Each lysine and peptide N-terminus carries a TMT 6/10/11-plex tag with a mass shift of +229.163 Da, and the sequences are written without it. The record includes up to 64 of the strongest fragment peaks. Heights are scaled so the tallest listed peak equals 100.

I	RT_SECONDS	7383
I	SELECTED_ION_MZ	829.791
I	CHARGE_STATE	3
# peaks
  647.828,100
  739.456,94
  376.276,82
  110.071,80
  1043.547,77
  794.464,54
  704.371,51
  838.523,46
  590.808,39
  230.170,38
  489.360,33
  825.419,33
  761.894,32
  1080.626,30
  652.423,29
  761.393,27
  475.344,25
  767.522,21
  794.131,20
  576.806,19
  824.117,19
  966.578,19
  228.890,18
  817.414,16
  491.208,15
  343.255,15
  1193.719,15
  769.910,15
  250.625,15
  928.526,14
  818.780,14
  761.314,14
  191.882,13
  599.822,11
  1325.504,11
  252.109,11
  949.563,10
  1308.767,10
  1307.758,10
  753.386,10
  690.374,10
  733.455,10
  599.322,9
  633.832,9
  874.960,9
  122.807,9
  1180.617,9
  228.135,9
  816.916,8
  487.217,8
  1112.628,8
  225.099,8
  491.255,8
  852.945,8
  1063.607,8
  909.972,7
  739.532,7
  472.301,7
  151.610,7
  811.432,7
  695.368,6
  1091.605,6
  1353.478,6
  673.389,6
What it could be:
  IELEDVDHNLNQVSYIK (very high)
PTMs: only the fixed ones
Chemical formula: C105[13C]8H181N25[15N]2O35
Calculated monoisotopic mass: 2486.3422 Da
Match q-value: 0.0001
Organism: Lacticaseibacillus rhamnosus
Labelled peaks: {"376.28": "y1", "489.36": "y2", "652.42": "y3", "739.46": "y4", "838.52": "y5", "966.58": "y6", "1080.63": "y7", "1193.72": "y8", "1307.76": "y9", "343.26": "b1", "472.30": "b2", "928.53": "b6", "1043.55": "b7", "1180.62": "b8", "590.81": "b8^2", "647.83": "b9^2", "704.37": "b10^2", "761.39": "b11^2", "825.42": "b12^2", "874.96": "b13^2", "949.56": "y6-NH3", "1063.61": "y7-NH3", "811.43": "b5-H2O", "695.37": "b10-H2O^2", "816.92": "b12-NH3^2", "824.12": "precursor-NH3^3", "228.14": "int(NL)", "252.11": "int(HN)", "110.07": "imm(H)", "230.17": "tag ion", "761.89": "b11^2 iso1", "817.41": "b12-NH3^2 iso1", "1308.77": "y9 iso1"}

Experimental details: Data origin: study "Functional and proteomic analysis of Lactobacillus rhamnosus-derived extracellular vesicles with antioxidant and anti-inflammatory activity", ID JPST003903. Taxonomy: Lacticaseibacillus rhamnosus. Conditions of this sample: strain: BS-Pro-8 (KCTC 15876BP); material: bacterial vesicles (extracellular vesicles and cell-derived vesicles, pooled); method: TMT 6-plex, nano-LC C18, Orbitrap Exploris 480; tmt channels: extracellular vesicles and cell-derived vesicles. Peptides were produced with trypsin as the protease. Peptides were fragmented with HCD.